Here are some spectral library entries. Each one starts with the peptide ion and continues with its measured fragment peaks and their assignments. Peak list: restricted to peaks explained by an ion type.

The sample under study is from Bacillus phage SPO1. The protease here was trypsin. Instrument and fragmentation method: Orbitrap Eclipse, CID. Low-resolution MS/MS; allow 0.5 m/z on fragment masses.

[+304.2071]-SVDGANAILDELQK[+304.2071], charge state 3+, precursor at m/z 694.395
751.8(999) "b12++" / 451.2(656) "y1 or b7-H2O++" / 579.1(590) "y2" / 516.7(565) "b8++" / 573.2(459) "b9++" / 460.1(264) "b7++" / 580.1(163) "y2 isotope" / 562.1(114) "y2-NH3" / 919.2(101) "b7" / 816.0(94) "b13++"
630.6(91) "b10++" / 936.3(81) "y5" / 1145.3(76) "b9" / 920.3(41) "b7 isotope" / 1049.2(39) "y6" / 1146.2(34) "b9 isotope" / 525.0(30) "y6++" / 848.1(29) "b6" / 578.0(28) "a3" / 821.2(27) "y4"
742.6(26) "b12-H2O++"
Certainty: confident, 99%

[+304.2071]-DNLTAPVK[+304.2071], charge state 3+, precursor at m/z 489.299
324.3(999) "y3++ or b3++" / 647.2(375) "y3 or b3" / 819.2(304) "b5" / 410.3(216) "y5++ or b5++" / 359.9(201) "y4++" / 820.2(126) "b5 isotope" / 508.6(101) "b7++" / 434.1(79) "y1-NH3" / 748.2(73) "b4" / 550.2(37) "y2"
749.2(30) "b4 isotope" / 619.1(27) "a3" / 718.2(19) "y4"
Certainty: confident, 98%